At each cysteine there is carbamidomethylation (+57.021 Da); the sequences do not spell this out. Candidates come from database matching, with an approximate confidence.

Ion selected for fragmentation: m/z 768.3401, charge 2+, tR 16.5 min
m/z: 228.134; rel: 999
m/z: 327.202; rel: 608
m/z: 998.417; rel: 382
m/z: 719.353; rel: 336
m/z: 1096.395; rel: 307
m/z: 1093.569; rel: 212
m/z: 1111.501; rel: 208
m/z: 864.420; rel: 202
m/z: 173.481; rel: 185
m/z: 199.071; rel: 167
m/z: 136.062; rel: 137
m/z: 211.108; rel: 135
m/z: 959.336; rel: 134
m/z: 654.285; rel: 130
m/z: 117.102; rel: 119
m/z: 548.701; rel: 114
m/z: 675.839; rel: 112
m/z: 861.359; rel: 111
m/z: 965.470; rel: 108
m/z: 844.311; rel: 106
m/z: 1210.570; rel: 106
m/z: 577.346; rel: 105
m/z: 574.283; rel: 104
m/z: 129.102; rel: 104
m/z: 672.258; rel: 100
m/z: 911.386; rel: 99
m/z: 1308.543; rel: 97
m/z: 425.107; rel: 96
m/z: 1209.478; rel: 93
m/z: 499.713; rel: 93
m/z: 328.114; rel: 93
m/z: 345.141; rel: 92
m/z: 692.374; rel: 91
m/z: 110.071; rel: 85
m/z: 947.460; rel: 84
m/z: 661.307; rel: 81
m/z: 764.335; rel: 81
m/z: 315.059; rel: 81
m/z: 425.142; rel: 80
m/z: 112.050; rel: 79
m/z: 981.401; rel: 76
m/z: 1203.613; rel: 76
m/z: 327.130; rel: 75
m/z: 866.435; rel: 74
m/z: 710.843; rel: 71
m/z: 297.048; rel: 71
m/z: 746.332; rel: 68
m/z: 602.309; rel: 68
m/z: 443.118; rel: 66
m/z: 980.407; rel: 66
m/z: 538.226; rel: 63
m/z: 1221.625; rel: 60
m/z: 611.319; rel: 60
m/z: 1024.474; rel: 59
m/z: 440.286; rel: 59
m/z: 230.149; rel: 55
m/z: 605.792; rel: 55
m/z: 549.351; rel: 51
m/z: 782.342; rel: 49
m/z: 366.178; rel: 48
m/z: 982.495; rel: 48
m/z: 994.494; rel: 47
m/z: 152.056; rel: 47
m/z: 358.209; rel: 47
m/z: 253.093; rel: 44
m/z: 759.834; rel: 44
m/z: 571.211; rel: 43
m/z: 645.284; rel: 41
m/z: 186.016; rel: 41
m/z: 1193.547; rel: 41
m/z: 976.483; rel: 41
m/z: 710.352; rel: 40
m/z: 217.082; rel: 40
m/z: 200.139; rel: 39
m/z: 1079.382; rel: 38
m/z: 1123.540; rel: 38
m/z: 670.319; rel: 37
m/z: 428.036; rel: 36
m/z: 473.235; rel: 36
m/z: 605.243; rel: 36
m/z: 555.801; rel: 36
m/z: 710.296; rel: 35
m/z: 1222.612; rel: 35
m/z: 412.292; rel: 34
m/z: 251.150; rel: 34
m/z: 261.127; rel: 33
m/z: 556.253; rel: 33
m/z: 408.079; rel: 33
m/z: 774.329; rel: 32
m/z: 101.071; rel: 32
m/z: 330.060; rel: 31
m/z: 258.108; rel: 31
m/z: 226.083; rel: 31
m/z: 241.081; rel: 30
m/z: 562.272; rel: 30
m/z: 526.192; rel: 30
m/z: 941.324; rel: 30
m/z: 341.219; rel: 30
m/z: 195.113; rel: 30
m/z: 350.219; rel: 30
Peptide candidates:
- VQVIHDGDTKQES(+79.97), secure
Modified residues: phosphorylation on S13
Chemical formula: C60H99N18O27P
Monoisotopic mass: 1534.6665 Da
Error: -0.5 ppm
Matched intensity: 72%
Backbone bonds with an ion: 10 of 12
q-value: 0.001
Protein: YwbE family protein (K1I37_20005, T0BRP7)
Location: 60-72
Species: Alicyclobacillus acidoterrestris
Precursor neutral mass: 1534.666 Da
Order not shown by the fragments: V1-Q2, G7-D8
Fragment matches: 228.134 is b2; 327.202 is b3; 998.417 is y9-H3PO4; 719.353 is parent-H3PO4(2+); 1096.395 is y9; 1093.569 is b10; 1111.501 is y10-H3PO4; 864.420 is b8; 211.108 is b2-NH3; 959.336 is y8; 548.701 is y9(2+); 675.839 is b12(2+); 861.359 is y8-H3PO4; 965.470 is b9; 844.311 is y7; 1210.570 is y11-H3PO4; 577.346 is b5; 574.283 is y5-H3PO4; 672.258 is y5; 1308.543 is y11; 425.107 is y3-H2O; 1209.478 is y10; 499.713 is y9-H3PO4(2+); 345.141 is y3-H3PO4; 692.374 is b6; 110.071 is H immonium; 947.460 is b9-H2O; 315.059 is y2; 425.142 is internal HDGD; 1203.613 is b11-H2O; 297.048 is y2-H2O; 746.332 is y7-H3PO4; 602.309 is b11-H2O(2+); 443.118 is y3; 1221.625 is b11; 611.319 is b11(2+); 440.286 is b4; 230.149 is internal TK; 605.792 is y11-H3PO4(2+); 549.351 is a5; 366.178 is internal IHD; 358.209 is internal TKQ; 253.093 is internal HD; 759.834 is parent-NH3(2+); 571.211 is y4; 186.016 is y1; 217.082 is y2-H3PO4; 200.139 is a2; 473.235 is y4-H3PO4; 605.243 is y10(2+); 710.296 is y12-NH3(2+); 412.292 is a4; 251.150 is internal IH; 556.253 is y10-H3PO4(2+); 101.071 is Q immonium; 258.108 is internal QE; 941.324 is y8-H2O; 341.219 is internal QVI; 350.219 is internal VIH

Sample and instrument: The sample was taken from Alicyclobacillus acidoterrestris. Experimental condition: material: cells; medium: AAM medium. The sample was digested using trypsin. These are HCD spectra acquired on Q Exactive HF.